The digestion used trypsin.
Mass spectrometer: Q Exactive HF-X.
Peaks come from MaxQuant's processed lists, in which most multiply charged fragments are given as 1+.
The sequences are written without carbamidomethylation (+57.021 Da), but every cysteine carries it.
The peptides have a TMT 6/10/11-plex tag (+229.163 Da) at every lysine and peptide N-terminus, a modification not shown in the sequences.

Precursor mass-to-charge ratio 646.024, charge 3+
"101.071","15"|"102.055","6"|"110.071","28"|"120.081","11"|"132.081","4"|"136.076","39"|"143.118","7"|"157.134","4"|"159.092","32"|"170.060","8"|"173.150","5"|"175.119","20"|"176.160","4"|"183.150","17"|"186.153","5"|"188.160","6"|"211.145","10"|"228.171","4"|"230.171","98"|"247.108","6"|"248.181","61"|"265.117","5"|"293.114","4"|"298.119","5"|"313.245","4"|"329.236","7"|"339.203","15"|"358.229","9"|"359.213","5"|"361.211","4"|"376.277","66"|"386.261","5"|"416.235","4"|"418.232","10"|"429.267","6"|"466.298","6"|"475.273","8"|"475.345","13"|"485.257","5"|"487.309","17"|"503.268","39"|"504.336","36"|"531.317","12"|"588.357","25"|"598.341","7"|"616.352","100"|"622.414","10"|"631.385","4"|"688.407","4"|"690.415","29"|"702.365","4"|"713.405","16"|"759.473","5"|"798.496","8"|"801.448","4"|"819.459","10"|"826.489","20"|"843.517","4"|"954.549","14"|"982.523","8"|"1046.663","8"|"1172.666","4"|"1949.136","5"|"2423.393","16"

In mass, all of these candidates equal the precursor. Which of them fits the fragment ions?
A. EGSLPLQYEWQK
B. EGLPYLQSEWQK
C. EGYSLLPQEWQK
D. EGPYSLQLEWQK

Answer: A

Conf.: 99%
Peak annotations: y1 = 376.277; y2 = 504.336; y3 = 690.415; y4 = 819.459; y5 = 982.523; b1 = 359.213; b2 = 416.235; b3 = 503.268; b4 = 616.352; b5 = 713.405; b6 = 826.489; b7 = 954.549; y2-NH3 = 487.309; y4-H2O = 801.448; b3-H2O = 485.257; b4-H2O = 598.341; a3 = 475.273; a4 = 588.357; a6 = 798.496; int(LP-CO) = 183.150; int(LP) = 211.145; int(YE-CO) = 265.117; int(YE) = 293.114; int(PLQ) = 339.203; Imm-Q = 101.071; Imm-E = 102.055; Imm-Y = 136.076; Imm-W = 159.092; tag ion = 230.171